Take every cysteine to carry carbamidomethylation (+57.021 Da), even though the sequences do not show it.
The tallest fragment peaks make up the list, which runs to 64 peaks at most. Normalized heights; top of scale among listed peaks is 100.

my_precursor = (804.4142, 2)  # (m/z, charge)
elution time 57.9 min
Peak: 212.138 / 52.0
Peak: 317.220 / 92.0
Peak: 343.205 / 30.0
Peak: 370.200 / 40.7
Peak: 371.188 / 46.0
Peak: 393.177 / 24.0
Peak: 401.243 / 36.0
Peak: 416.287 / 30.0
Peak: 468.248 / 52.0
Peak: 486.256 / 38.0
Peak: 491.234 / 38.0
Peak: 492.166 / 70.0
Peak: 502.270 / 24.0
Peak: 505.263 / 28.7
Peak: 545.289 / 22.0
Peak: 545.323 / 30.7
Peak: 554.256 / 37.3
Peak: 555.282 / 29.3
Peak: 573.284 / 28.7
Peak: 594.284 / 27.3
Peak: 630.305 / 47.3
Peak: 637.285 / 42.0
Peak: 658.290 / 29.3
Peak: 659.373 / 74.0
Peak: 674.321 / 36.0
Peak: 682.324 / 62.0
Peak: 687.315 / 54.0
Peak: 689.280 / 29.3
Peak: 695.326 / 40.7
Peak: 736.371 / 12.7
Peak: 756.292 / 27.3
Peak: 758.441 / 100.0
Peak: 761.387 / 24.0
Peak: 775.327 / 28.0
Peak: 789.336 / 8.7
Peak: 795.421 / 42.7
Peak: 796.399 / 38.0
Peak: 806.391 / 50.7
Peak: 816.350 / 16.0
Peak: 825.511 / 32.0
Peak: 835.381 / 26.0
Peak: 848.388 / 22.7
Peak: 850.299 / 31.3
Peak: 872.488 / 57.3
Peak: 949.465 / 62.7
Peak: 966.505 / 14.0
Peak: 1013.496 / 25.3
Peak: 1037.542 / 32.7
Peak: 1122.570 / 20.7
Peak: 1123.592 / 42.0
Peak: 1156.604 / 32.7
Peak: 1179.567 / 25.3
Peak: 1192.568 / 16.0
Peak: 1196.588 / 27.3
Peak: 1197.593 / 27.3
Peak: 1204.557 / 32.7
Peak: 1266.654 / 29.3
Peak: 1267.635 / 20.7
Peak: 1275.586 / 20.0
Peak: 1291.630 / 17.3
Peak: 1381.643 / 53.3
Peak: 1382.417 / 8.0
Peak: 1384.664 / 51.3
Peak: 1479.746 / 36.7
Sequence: LLDSGSYNVNEVGLK (confident)
Monoisotopic mass: 1606.8203 Da | Error: -4.0 ppm | Explained intensity: 37% | Bonds covered: 10 of 14 | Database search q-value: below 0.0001 | Residues the ladder does not order: S4-G5, G13-K15
Annotated peaks: 317.220 (y3); 416.287 (y4); 468.248 (b5-H2O); 486.256 (b5); 545.289 (a6); 545.323 (y5); 555.282 (b6-H2O); 573.284 (b6); 659.373 (y6); 682.324 (y13-H2O++); 758.441 (y7); 795.421 (precursor-H2O++); 872.488 (y8); 949.465 (b9); 1122.570 (y10); 1192.568 (b11); 1266.654 (y12); 1291.630 (b12); 1381.643 (y13)

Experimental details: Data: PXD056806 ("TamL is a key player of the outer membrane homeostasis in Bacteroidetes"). Material from Flavobacterium johnsoniae was analysed. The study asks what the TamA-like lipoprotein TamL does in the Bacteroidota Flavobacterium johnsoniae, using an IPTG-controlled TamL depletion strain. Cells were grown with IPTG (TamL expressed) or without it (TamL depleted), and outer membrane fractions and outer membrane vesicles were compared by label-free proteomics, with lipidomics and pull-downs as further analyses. Experimental condition: medium: CYE medium. Protease: trypsin. Mass spectrometer: timsTOF Pro.